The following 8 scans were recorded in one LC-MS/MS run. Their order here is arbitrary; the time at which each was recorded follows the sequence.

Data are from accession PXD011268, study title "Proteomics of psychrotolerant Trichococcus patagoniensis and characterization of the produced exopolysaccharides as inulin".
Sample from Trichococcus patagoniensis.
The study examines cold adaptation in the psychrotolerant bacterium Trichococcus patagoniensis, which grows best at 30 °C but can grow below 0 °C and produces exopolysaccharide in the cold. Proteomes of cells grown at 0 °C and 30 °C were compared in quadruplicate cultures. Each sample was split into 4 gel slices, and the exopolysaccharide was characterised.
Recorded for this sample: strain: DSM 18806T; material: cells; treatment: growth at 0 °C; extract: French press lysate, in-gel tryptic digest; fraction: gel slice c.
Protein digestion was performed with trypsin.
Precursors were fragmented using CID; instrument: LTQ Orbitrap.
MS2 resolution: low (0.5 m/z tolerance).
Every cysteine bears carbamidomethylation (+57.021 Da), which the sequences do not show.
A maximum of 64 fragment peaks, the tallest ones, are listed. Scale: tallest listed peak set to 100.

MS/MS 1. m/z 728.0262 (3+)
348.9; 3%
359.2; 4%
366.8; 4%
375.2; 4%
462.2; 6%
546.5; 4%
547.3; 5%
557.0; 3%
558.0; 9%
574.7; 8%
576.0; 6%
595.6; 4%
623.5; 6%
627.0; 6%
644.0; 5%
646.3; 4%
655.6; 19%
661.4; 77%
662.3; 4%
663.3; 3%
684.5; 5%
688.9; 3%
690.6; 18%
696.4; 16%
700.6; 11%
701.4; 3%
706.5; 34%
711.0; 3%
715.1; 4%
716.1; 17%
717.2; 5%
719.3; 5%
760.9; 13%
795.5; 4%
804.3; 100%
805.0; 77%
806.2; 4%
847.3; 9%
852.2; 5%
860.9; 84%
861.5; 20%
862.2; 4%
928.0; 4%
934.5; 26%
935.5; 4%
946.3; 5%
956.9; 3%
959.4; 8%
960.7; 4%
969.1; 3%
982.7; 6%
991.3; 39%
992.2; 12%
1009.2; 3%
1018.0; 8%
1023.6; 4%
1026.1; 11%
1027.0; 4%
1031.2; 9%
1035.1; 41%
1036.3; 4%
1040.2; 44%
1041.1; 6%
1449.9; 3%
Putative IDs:
1. LSNM(ox)ISETTNEVDTQKLDK | 99%
Peak annotations:
y3 +LDK	375.2
y6^2 +TQK	366.8
y7 +D	847.3
y10^2 +NEV	595.6
y12^2 +TT	696.4
y13^2 +E	760.9
y14^2 +S	804.3
y15^2 +I	860.9
y15^3	574.7
y16^2 +M(ox)	934.5
y17^2 +N	991.3
y17^3	661.4
y18^2 +S	1035.1
y18^3	690.6
b4	462.2
y18-18^2	1026.1
Eluted at 21.4 min

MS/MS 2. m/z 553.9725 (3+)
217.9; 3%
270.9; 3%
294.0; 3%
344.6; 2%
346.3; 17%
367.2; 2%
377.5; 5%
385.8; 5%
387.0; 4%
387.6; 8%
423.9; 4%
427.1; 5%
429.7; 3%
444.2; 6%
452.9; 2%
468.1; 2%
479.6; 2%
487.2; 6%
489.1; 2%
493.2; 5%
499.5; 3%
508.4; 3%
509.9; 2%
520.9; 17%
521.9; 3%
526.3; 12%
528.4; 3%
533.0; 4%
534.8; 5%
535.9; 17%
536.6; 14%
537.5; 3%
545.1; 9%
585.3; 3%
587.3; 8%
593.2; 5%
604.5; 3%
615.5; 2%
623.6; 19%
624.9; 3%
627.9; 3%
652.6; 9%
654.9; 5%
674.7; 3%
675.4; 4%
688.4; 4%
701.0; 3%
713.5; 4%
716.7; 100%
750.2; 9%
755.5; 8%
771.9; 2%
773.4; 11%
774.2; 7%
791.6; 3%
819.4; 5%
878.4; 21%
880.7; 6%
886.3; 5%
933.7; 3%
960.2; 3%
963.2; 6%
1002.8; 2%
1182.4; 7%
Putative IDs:
1. VKGEPM(ox)DIVADTIKK | 99%
Peak annotations:
y5	604.5
y6 +A	675.4
y11^2	623.6
y12^2 +E	688.4
y13^2 +G	716.7
b7	773.4
b8 +I	886.3
y5-17	587.3
b7-18	755.5
Eluted at 21.2 min

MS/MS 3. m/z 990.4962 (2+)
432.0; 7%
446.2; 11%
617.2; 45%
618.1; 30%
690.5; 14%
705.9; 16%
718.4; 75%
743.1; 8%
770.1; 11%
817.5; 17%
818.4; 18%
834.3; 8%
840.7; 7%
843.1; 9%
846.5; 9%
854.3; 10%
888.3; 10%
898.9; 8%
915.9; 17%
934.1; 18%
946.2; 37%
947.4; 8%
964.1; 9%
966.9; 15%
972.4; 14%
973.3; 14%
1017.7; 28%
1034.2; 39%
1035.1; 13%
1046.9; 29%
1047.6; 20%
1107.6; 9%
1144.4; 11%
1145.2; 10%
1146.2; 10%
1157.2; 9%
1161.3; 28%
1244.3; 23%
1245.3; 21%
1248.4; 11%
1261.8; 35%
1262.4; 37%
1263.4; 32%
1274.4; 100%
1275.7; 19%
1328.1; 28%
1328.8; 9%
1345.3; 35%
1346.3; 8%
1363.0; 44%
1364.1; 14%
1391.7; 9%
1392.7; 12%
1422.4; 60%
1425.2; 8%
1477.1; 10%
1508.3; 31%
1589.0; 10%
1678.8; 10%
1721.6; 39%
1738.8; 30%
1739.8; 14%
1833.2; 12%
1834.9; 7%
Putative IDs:
1. IQDDSFLNTEVTPEMLK | 99%
Peak annotations:
y5	617.2
y6 +T	718.4
y8 +EV	946.2
y9 +T	1047.6
y10 +N	1161.3
y11 +L	1274.4
y13 +SF	1508.3
y15 +DD	1738.8
y16^2 +Q	934.1
b6	705.9
b9 +LNT	1034.2
b11 +EV	1262.4
y10-17	1144.4
y15-17	1721.6
b11-18	1244.3
y8+i	947.4
b9+i	1035.1
b11-18+i	1245.3
b11+i	1263.4
y15+i	1739.8
Eluted at 40.2 min

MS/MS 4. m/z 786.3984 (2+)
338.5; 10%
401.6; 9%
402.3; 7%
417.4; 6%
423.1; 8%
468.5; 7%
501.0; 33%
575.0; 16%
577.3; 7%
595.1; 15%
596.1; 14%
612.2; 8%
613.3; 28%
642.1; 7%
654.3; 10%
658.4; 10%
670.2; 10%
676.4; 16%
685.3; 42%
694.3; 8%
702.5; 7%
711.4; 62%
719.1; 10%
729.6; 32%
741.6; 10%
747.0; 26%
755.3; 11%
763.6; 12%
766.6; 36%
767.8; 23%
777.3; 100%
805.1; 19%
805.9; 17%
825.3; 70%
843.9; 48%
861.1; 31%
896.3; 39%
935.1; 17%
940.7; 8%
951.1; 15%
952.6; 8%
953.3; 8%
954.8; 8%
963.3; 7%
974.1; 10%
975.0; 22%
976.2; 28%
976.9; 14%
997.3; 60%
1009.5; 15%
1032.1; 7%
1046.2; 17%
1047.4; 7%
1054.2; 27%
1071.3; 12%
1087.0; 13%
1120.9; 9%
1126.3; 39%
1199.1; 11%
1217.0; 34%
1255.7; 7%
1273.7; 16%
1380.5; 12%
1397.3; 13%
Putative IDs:
1. IANFETANPLYYR | 99%
Peak annotations:
y3 +YYR	501.0
y5 +PL	711.4
y6 +N	825.3
y7 +A	896.3
y8 +T	997.3
y9 +E	1126.3
y12^2 +ANF	729.6
b5	575.0
b6 +T	676.4
b7 +A	747.0
b8 +N	861.1
b10 +PL	1071.3
b12 +YY	1397.3
y10-18	1255.7
b10-17	1054.2
b12-17	1380.5
y11^2 or y5-17	694.3
precursor-18^2	777.3
Eluted at 35.9 min

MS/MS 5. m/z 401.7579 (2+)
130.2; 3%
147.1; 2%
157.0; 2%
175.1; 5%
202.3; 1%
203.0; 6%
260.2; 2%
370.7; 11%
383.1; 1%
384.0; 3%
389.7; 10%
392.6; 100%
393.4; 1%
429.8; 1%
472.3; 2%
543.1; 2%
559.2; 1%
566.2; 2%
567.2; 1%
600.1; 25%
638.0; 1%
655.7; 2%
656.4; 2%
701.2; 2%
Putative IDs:
1. TTQVILK | 99%
Peak annotations:
y4	472.3
y5 +Q	600.1
b2 +TT	203.0
y1-17	130.2
a2	175.1
precursor-18^2	392.6
Eluted at 16.4 min

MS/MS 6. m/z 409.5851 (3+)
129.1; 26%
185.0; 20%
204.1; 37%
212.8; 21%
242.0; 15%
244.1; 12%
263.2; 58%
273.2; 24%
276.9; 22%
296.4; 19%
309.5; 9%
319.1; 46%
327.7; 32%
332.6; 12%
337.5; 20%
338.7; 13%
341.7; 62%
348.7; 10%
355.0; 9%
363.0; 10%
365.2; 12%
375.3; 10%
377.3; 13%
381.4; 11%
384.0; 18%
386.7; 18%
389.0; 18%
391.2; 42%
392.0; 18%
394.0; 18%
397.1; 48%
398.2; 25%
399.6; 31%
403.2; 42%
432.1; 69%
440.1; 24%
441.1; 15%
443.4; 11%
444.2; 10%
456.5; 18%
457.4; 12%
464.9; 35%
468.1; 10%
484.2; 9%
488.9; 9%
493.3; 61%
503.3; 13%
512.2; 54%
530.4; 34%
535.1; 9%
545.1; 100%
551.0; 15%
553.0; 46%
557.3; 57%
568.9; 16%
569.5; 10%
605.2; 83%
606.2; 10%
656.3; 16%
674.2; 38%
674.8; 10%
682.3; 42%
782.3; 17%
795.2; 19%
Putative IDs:
1. IKPTIELIDGK | 99%
Peak annotations:
y2 +GK	204.1
y3 +D	319.1
y4 +I	432.1
y5 +L	545.1
y5^2	273.2
y6 +E	674.2
y6^2	337.5
y7^2 +I	394.0
y9^2 +PT	493.3
y10^2 +K	557.3
b2 +IK	242.0
b4 +PT	440.1
b5 +I	553.0
b5^2	276.9
b6 +E	682.3
b6^2	341.7
b9^2 +LID	512.2
Eluted at 27.7 min

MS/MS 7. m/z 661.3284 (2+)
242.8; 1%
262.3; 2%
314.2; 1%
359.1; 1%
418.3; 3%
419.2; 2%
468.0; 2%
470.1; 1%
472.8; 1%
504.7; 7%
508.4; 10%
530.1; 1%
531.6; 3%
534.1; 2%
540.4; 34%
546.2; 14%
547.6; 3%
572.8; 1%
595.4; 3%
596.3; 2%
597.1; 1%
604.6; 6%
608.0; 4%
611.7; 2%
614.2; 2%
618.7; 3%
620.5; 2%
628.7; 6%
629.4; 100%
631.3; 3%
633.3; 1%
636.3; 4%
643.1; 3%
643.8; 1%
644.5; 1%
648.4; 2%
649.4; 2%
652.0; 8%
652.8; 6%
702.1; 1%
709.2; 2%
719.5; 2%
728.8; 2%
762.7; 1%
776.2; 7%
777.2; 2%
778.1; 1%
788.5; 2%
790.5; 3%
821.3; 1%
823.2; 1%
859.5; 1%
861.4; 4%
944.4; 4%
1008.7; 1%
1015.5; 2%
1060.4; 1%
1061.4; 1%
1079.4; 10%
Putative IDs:
1. IEAM(ox)AEDKGVSR | 99%
Peak annotations:
y4	418.3
y5 +K	546.2
y7 +ED	790.5
y8 +A	861.4
y9^2 +M(ox)	504.7
y10 +A	1079.4
y10^2	540.4
b7	776.2
b9-17	944.4
precursor-18^2	652.0
b7+i	777.2
Eluted at 9.0 min

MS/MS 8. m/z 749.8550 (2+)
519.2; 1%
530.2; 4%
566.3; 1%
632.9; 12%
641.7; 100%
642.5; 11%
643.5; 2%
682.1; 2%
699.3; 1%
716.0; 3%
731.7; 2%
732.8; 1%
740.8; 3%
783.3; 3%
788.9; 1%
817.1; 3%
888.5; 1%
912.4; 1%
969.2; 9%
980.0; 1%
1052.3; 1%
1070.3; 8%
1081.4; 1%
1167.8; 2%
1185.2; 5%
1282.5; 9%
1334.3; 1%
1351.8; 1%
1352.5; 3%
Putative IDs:
1. TDPDTGETYTSAIK | 99%
Peak annotations:
y5	519.2
y6 +Y	682.1
y7 +T	783.3
y9 +GE	969.2
y10 +T	1070.3
y11 +D	1185.2
y12 +P	1282.5
y12^2	641.7
b5	530.2
b7 +GE	716.0
b8 +T	817.1
b13	1352.5
y12-18^2	632.9
precursor-18^2	740.8
Eluted at 19.7 min